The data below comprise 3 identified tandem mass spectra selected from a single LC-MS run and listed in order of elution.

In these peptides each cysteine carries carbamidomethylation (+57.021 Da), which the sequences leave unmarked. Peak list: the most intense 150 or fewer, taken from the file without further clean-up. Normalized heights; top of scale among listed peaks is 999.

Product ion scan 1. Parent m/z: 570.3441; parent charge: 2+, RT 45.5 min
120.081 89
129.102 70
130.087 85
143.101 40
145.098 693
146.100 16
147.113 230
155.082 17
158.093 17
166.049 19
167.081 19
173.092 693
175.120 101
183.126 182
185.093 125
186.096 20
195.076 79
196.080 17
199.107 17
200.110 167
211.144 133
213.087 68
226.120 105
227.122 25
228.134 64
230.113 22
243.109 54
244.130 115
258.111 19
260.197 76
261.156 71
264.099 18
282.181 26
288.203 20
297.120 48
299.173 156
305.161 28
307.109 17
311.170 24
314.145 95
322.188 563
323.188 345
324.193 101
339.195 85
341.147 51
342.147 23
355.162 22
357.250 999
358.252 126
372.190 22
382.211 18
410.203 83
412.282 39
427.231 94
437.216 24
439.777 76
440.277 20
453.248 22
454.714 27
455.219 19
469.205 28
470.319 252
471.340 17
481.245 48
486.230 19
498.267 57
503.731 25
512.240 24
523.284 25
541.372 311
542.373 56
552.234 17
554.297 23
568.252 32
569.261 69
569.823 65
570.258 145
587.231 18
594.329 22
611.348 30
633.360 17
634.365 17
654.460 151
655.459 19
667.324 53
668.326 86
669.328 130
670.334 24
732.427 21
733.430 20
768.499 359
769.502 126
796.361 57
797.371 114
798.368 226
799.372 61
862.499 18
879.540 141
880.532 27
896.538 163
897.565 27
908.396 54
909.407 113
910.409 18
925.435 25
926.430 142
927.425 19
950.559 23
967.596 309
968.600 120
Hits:
1. TAAQNIALPLK: firm
Modifications: none; Chemical formula: C51H90N14O15; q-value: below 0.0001; Taxon: Brucella abortus; Observed mass: 1138.674 Da; Order taken from the database: T1-A2, A7-L8
Annotated peaks:
357.25 y3
145.10 a2
173.09 b2
768.50 y7
541.37 y5
967.60 y9
147.11 y1
299.17 int. NIA
654.46 y6
879.54 y8-NH3
211.14 int. LP
769.50 y7 M+1
358.25 y3 M+1
968.60 y9 M+1
244.13 b3
226.12 b3-H2O
314.15 int. AQN
427.23 int. AQNI
130.09 y1-NH3
260.20 y2
129.10 y1-H2O
228.13 int. NI
542.37 y5 M+1
243.11 int. QN
469.21 b5-NH3
282.18 int. ALP
227.12 b3-H2O M+1
372.19 b4
355.16 b4-NH3
486.23 b5
655.46 y6 M+1
155.08 b2-H2O
146.10 a2 M+1
Likely co-fragmented peptide: DPQEVMDFR, 2+, precursor 568.76. Ions: y1 175.12, b2 213.09, y2 322.19, b3 341.15, y3 437.22, y4 568.25, b5 569.26, y5 667.32

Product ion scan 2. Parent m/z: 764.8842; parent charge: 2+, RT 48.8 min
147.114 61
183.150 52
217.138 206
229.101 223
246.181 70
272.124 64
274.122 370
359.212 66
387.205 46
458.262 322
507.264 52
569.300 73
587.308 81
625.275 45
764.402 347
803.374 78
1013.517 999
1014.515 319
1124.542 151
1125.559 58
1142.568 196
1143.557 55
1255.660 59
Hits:
1. AAMIEPLTDEPDVK: firm
Modifications: none; Chemical formula: C66H109N15O24S; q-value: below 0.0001; Taxon: Brucella abortus; Observed mass: 1527.754 Da; Order taken from the database: A1-M3, P6-L7, T8-D9, P11-D12
Annotated peaks:
1013.52 y9
274.12 b3
458.26 y4
1014.52 y9 M+1
1142.57 y10
1124.54 y10-H2O
587.31 y5
803.37 y7
569.30 y5-H2O
246.18 y2
359.21 a4
147.11 y1
1255.66 y11
507.26 y9^2
387.21 b4

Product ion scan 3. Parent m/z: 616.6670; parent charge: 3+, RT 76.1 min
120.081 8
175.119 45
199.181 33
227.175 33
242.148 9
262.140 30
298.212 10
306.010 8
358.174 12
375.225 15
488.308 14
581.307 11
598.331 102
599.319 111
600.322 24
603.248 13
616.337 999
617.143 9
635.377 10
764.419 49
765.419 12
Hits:
1. ILAPMGTTDAIEFLIDK: good
Modifications: none; Chemical formula: C84H138N18O26S; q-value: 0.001; Taxon: Brucella abortus; Observed mass: 1846.979 Da; Order taken from the database: P4-I11, D16-K17
Annotated peaks:
764.42 y6
227.18 b2
199.18 a2
262.14 y2
375.23 y3
488.31 y4
603.25 int. PMGTTD
765.42 y6 M+1
635.38 y5
298.21 b3
120.08 Imm-F

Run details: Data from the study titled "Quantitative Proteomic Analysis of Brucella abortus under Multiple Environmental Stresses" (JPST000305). The biological source of the sample is Brucella abortus. Recorded for this sample: strain: 104-M; material: cells. Cleaved with trypsin. Mass spectrometer used: Q Exactive.